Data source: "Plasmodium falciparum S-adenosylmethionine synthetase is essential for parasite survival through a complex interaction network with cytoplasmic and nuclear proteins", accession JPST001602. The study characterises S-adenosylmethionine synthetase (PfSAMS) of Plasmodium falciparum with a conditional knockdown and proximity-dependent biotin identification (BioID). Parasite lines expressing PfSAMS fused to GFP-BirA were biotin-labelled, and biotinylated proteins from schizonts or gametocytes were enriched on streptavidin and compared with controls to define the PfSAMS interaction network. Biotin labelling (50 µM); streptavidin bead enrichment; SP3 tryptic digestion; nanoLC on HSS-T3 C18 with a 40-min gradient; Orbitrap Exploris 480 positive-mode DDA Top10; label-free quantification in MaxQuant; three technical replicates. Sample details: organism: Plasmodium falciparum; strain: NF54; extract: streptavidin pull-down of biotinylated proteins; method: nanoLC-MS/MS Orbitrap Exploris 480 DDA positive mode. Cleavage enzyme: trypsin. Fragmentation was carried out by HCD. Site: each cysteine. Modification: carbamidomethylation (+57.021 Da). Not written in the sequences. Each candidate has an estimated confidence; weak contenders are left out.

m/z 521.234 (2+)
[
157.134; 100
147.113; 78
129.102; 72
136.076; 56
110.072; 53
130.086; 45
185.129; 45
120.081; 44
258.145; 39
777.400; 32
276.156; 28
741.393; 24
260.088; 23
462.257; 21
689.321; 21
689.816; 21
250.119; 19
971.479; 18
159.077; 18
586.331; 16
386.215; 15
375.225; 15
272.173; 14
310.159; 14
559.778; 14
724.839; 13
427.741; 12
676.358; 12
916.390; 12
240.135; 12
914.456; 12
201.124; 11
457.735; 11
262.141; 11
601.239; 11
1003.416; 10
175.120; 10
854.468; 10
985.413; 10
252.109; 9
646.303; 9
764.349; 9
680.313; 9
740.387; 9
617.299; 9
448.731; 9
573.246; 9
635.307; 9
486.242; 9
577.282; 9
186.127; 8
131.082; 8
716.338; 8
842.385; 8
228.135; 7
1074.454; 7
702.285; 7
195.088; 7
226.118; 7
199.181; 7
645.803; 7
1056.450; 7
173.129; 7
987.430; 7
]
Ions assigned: 129.102 [y1-H2O]; 130.086 [y1-NH3]; 136.076 [imm(Y)]; 147.113 [y1]; 250.119 [a2]; 262.141 [y2]; 375.225 [y3]; 617.299 [y5-H2O]; 635.307 [y5]; 764.349 [y6]
Peptide candidates:
#1 NYEEMLDK, very strong
Molecular formula: C44H68N10O17S
Bonds covered: 5 of 7
Stretches of unproven order: N1-Y2, E4-M5